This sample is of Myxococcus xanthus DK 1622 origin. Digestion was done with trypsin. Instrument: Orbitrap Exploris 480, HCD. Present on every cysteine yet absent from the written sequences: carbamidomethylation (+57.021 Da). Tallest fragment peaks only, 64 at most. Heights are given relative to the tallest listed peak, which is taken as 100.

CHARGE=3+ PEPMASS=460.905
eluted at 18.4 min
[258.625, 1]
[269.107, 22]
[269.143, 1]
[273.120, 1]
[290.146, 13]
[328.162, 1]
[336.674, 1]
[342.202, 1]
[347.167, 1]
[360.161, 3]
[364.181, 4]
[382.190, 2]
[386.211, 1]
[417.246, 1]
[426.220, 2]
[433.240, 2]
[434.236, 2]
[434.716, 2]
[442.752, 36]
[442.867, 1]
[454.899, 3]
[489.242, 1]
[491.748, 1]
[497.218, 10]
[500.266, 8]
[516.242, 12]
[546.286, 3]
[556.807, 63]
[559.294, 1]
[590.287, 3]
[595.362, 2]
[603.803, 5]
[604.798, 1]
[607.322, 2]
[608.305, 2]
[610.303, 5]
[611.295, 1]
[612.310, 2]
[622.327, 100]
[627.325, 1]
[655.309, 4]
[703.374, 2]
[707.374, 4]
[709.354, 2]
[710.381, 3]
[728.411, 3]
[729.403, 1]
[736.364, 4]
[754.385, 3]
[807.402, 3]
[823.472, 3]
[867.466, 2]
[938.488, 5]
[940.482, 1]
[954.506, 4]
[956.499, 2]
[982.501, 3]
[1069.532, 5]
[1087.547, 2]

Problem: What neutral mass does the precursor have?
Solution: (m/z − 1.00728) × 3 = 1379.693 Da.

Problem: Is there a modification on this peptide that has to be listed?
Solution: Modifications to report: none.

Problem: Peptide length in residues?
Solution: Number of residues: 11.

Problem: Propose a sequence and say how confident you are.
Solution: HMLDLVRPEDR
Estimated probability: 0.99

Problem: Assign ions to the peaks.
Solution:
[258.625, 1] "y4++"
[269.107, 22] "b2+"
[269.143, 1] "none"
[273.120, 1] "y2-NH3+"
[290.146, 13] "y2+"
[328.162, 1] "y5-NH3++"
[336.674, 1] "y5++"
[342.202, 1] "int. LDL"
[347.167, 1] "none"
[360.161, 3] "int. MLD"
[364.181, 4] "b3-H2O+"
[382.190, 2] "b3+"
[386.211, 1] "y6++"
[417.246, 1] "none"
[426.220, 2] "none"
[433.240, 2] "b7++"
[434.236, 2] "y7-NH3++"
[434.716, 2] "none"
[442.752, 36] "y7++"
[442.867, 1] "none"
[454.899, 3] "precursor-H2O+++"
[489.242, 1] "none"
[491.748, 1] "y8-NH3++"
[497.218, 10] "b4+"
[500.266, 8] "y8++"
[516.242, 12] "y4+"
[546.286, 3] "b9++"
[556.807, 63] "y9++"
[559.294, 1] "none"
[590.287, 3] "none"
[595.362, 2] "none"
[603.803, 5] "b10++"
[604.798, 1] "none"
[607.322, 2] "none"
[608.305, 2] "none"
[610.303, 5] "b5+"
[611.295, 1] "none"
[612.310, 2] "none"
[622.327, 100] "y10++"
[627.325, 1] "none"
[655.309, 4] "none"
[703.374, 2] "none"
[707.374, 4] "none"
[709.354, 2] "none"
[710.381, 3] "none"
[728.411, 3] "none"
[729.403, 1] "none"
[736.364, 4] "none"
[754.385, 3] "y6-NH3+"
[807.402, 3] "none"
[823.472, 3] "none"
[867.466, 2] "y7-NH3+"
[938.488, 5] "none"
[940.482, 1] "none"
[954.506, 4] "none"
[956.499, 2] "none"
[982.501, 3] "y8-NH3+"
[1069.532, 5] "none"
[1087.547, 2] "none"

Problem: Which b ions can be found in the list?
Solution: b2, b3, b4, b5, b7, b9 and b10.

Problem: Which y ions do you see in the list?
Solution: y2, y4, y5, y6, y7, y8, y9 and y10.